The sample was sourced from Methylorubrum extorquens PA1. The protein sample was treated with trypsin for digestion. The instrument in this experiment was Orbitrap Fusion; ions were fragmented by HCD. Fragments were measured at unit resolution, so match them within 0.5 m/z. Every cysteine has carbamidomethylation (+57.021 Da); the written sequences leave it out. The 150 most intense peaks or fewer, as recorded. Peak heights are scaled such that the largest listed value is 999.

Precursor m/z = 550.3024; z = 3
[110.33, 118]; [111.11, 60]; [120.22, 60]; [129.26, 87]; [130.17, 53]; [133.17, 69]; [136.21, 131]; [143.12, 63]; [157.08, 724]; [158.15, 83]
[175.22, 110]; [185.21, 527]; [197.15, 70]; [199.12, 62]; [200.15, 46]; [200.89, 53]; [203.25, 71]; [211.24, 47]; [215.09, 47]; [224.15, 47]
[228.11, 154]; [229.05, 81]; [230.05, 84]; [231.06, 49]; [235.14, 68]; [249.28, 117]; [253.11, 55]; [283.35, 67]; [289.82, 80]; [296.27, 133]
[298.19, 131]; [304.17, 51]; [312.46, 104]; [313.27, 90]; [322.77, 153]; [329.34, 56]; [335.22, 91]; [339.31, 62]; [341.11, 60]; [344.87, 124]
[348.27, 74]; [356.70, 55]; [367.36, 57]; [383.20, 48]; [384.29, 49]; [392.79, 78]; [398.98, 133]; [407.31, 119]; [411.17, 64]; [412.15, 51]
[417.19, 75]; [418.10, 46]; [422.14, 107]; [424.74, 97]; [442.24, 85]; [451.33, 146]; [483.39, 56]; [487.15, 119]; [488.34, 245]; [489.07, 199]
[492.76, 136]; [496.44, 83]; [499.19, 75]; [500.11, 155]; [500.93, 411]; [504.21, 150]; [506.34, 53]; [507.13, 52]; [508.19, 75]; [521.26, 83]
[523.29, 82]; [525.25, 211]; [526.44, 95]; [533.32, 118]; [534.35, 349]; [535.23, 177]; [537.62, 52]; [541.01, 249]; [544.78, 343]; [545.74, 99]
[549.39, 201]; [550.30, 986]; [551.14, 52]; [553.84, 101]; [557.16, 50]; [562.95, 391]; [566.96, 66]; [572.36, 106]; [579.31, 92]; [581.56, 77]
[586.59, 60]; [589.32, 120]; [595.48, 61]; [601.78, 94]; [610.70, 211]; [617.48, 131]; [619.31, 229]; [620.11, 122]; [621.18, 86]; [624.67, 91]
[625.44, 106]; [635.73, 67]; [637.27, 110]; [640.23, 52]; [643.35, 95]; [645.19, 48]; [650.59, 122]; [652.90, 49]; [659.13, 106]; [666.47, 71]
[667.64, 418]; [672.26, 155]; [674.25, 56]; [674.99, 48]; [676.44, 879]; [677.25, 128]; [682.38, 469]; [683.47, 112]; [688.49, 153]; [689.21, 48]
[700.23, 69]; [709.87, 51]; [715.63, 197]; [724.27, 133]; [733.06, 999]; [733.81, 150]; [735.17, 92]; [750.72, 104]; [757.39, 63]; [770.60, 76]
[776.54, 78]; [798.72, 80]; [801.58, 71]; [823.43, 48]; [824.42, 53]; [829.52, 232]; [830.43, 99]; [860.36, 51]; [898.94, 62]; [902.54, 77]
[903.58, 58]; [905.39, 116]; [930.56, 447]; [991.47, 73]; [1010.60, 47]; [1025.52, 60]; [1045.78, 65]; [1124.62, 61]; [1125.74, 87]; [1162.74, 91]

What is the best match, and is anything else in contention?
ALLNLGHTFGHALER
P(correct): 0.99
Lower-ranked matches: none close

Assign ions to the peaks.
175.22 is y1, 304.17 is y2, 488.34 is y4, 625.44 is y5, 682.38 is y6, 829.52 is y7, 930.56 is y8, 534.35 is y9++, 1124.62 is y10, 562.95 is y10++, 619.31 is y11++, 676.44 is y12++, 733.06 is y13++, 185.21 is b2, 298.19 is b3, 667.64 is y12-H2O++, 157.08 is y1-H2O or a2, 120.22 is F immonium, 683.47 is y6 isotope, 830.43 is y7 isotope

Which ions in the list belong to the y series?
y1, y2, y4, y5, y6, y7, y8, y9, y10, y11, y12 and y13.

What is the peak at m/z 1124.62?
The peak at m/z 1124.62 is the ion y10, which here means the last 10 residues (GHTFGHALER), charge 1+.

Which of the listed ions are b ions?
b2 and b3.